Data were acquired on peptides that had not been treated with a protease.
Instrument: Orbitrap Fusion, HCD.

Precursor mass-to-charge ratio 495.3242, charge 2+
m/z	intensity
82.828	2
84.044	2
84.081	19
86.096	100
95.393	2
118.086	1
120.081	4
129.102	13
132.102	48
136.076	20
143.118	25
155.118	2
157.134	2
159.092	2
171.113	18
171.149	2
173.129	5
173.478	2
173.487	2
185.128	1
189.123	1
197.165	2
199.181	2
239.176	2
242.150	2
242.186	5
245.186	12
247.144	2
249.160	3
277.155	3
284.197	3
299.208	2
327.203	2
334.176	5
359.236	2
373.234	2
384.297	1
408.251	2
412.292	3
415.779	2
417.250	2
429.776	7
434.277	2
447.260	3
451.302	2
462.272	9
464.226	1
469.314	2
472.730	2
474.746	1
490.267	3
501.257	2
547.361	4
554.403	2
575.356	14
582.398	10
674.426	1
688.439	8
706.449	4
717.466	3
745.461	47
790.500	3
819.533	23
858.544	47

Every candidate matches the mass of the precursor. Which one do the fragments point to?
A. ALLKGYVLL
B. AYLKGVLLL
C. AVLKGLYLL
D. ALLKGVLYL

C, peptide AVLKGLYLL. In terms of matched b and y ions, the counts are 7 for A, 6 for B, 14 for C and 6 for D.

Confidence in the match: very high
Peak assignments:
ion	m/z
y1	132.102
y2	245.186
y3	408.251
y6	706.449
y7	819.533
b2	171.113
b3	284.197
b4	412.292
b5	469.314
b6	582.398
b7	745.461
b7^2+	373.234
b8	858.544
b8^2+	429.776
b5-H2O	451.302
a2	143.118
a4	384.297
a6	554.403
a7	717.466
int LK	242.186
int LY-CO	249.160
int LY	277.155
int LKG	299.208
int GLY	334.176
int GLYL	447.260
int KGLY	462.272
imm K-NH3	84.081
imm L/I	86.096
imm Y	136.076